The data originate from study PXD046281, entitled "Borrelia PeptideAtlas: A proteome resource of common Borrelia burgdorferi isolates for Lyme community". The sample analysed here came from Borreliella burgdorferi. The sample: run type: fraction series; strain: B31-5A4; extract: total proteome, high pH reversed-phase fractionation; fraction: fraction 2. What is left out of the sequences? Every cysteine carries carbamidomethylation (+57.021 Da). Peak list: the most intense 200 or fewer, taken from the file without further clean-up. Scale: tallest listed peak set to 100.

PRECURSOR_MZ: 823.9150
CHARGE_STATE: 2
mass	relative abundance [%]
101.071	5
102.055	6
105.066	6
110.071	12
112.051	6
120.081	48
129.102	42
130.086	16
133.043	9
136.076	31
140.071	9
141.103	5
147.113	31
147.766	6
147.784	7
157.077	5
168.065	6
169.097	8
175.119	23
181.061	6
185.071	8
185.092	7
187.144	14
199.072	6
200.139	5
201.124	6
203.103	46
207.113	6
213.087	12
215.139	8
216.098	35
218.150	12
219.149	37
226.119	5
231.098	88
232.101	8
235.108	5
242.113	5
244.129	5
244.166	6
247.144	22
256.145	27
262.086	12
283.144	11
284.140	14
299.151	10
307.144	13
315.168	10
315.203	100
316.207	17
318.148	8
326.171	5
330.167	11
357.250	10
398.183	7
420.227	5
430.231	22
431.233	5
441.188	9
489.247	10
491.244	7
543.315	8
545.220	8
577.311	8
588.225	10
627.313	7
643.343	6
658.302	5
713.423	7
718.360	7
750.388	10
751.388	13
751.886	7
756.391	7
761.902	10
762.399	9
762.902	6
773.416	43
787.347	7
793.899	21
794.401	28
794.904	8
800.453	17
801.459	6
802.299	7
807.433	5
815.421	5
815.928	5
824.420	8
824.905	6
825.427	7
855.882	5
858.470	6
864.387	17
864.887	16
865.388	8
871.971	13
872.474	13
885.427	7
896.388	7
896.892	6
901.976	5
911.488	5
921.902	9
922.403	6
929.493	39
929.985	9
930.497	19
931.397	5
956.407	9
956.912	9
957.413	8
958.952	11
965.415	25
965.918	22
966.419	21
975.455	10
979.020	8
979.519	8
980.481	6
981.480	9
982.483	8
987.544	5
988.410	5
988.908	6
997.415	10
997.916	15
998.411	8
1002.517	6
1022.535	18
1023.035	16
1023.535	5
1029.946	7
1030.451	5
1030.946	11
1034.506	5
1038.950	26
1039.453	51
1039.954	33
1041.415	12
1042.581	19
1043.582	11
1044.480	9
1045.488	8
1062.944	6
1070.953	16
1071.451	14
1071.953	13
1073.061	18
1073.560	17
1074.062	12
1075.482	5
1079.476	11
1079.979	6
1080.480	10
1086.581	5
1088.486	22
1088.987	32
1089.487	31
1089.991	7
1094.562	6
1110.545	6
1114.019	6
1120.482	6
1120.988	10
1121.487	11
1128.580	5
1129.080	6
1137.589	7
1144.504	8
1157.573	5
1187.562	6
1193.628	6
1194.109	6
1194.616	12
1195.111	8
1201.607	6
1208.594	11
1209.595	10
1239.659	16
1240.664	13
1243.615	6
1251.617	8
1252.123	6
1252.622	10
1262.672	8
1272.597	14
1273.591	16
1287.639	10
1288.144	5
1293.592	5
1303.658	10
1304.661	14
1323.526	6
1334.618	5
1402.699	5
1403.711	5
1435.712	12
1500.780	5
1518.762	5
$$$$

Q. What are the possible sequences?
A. [+42.0106]-W[+15.9949]VNM[+15.9949]IESGIIDPAK, probability 90%

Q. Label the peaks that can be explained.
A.
102.055: E immonium
129.102: y1-H2O+
130.086: y1-NH3+
147.113: y1+
200.139: y2-H2O+
201.124: y2-NH3+
218.150: y2+
315.203: y3+
316.207: y3+ iso1
430.231: y4+
431.233: y4+ iso1
543.315: y5+
713.423: y7+
800.453: y8+
801.459: y8+ iso1
911.488: y9-H2O+
929.493: y9+
930.497: y9+ iso1
1042.581: y10+
1043.582: y10+ iso1
1239.659: y12-CH4SO+
1240.664: y12-CH4SO+ iso1
1303.658: y12+
1304.661: y12+ iso1

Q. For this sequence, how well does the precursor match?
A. The theoretical m/z is 823.9084, which gives an error of +8.1 ppm.

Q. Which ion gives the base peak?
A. The peak at m/z 315.203 is y3+: the last 3 residues (PAK), charge 1+.

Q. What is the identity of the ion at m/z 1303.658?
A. m/z 1303.658 is identified as y12+, representing the last 12 residues (NMIESGIIDPAK), charge 1+.

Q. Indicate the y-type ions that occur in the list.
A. y1, y2, y3, y4, y5, y7, y8, y9, y10 and y12.